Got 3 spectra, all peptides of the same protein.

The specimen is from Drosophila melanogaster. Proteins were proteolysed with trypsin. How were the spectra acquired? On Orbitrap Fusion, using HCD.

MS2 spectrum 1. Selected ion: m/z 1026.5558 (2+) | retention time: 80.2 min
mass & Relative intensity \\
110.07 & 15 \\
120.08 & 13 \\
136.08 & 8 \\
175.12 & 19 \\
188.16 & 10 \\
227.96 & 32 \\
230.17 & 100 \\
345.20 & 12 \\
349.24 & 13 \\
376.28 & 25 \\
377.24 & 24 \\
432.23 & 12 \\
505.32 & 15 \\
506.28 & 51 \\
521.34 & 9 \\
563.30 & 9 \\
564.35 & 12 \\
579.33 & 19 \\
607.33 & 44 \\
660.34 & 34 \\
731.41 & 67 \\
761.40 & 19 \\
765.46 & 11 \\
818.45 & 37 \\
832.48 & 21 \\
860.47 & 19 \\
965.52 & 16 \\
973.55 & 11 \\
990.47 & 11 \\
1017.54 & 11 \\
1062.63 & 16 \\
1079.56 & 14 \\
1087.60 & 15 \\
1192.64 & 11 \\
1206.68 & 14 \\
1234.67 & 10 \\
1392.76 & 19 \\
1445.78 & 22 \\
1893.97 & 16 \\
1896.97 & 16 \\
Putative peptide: [+229.1629]-FETPGVLNFSPEEK[+229.1629] - very high, 99%
Assigned peaks: imm. F (120.08), tag ion (230.17), a1 (349.24), y1 (376.28), b1 (377.24), y2 (505.32), b2 (506.28), a3 (579.33), b3 (607.33), y4 (731.41), b5 (761.40), y5 (818.45), a6 (832.48), b6 (860.47), y6 (965.52), b7 (973.55), p-H2O^2 (1017.54), y7 (1079.56), b8 (1087.60), y8 (1192.64), b9 (1234.67), y11 (1445.78)

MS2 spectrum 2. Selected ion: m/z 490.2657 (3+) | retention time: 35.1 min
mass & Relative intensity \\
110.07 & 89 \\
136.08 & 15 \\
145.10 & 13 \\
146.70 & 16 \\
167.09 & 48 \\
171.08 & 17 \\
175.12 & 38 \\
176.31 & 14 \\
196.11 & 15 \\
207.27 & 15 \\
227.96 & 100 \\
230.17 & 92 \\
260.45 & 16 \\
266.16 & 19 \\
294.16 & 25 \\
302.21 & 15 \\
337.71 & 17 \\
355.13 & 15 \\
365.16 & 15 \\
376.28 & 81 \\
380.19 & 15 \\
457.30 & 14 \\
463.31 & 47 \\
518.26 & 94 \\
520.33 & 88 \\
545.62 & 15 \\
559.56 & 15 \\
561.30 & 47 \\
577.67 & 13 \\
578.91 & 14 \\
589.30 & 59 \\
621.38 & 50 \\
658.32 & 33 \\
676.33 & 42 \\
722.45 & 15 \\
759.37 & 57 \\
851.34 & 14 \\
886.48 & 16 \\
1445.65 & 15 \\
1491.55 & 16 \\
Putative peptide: [+229.1629]-AC[+57.0215]GASTATGSK[+229.1629] - very high, 99%
Assigned peaks: tag ion (230.17), y5-H2O^2 (337.71), y1 (376.28), y2 (463.31), b3 (518.26), y3 (520.33), a4 (561.30), b4 (589.30), y4 (621.38), b5-H2O (658.32), b5 (676.33), b6-H2O (759.37)

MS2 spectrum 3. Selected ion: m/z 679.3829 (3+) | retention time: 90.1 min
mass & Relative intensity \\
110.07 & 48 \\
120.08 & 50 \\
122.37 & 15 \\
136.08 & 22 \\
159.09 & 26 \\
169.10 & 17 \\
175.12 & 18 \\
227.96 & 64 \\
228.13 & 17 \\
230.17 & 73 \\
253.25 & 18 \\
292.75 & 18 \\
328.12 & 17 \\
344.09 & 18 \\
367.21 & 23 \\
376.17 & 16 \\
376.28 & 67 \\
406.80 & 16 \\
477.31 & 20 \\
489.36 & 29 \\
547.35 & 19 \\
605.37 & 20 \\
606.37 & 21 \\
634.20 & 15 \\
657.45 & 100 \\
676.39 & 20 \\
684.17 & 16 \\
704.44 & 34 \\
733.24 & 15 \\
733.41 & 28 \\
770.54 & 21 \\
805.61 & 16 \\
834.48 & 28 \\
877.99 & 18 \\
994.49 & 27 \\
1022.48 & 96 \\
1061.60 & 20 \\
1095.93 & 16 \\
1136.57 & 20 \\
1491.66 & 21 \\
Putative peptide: [+229.1629]-FGLEGC[+57.0215]EIMIPALK[+229.1629] - very high, 99%
Assigned peaks: imm. F (120.08), tag ion (230.17), y1 (376.28), y2 (489.36), b3 (547.35), y4 (657.45), b4 (676.39), b5 (733.41), y5 (770.54), a7 (994.49), b7 (1022.48)

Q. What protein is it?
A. 2-oxoglutarate dehydrogenase, mitochondrial (Ogdh1, A8JNU6).

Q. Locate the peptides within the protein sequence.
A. FETPGVLNFSPEEK (233-246), FGLEGCEIMIPALK (273-286), ACGASTATGSK (1078-1088).

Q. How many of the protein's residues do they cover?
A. 4% of the sequence (39 out of 1105 residues).